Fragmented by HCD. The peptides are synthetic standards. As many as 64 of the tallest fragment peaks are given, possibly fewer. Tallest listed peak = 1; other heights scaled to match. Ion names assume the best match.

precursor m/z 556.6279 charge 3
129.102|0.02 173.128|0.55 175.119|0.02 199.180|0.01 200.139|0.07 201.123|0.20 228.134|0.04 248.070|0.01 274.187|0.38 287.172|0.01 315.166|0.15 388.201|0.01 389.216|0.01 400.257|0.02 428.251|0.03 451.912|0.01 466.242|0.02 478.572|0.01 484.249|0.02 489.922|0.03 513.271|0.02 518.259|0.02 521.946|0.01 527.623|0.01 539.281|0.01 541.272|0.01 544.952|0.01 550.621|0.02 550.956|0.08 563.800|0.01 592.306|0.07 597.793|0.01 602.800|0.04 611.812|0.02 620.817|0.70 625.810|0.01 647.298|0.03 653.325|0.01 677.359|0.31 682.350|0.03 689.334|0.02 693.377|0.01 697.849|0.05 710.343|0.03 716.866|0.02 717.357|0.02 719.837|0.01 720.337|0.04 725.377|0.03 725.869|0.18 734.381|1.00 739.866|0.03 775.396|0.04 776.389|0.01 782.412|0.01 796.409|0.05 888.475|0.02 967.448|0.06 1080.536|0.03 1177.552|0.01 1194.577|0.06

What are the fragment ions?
{"a2": 173.128, "y1": 175.119, "internal-LN-CO": 200.139, "b2": 201.123, "internal-LN": 228.134, "y2": 274.187, "a3": 287.172, "b3": 315.166, "y6²⁺": 388.201, "y3": 389.216, "a4": 400.257, "b4": 428.251, "y12³⁺": 451.912, "y13³⁺": 489.922, "y8²⁺": 513.271, "y4": 518.259, "precursor-H2O³⁺": 550.621, "precursor-NH3³⁺": 550.956, "y9²⁺": 563.800, "y10²⁺": 592.306, "y11-H2O²⁺": 611.812, "y11²⁺": 620.817, "y5": 647.298, "y12²⁺": 677.359, "b13-NH3²⁺": 689.334, "b13²⁺": 697.849, "y13-H2O²⁺": 725.377, "y13-NH3²⁺": 725.869, "y13²⁺": 734.381, "y6": 775.396, "y14-NH3²⁺": 782.412, "y7": 888.475}

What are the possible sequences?
1. SLNLGGTHLKEEDVR, 0.99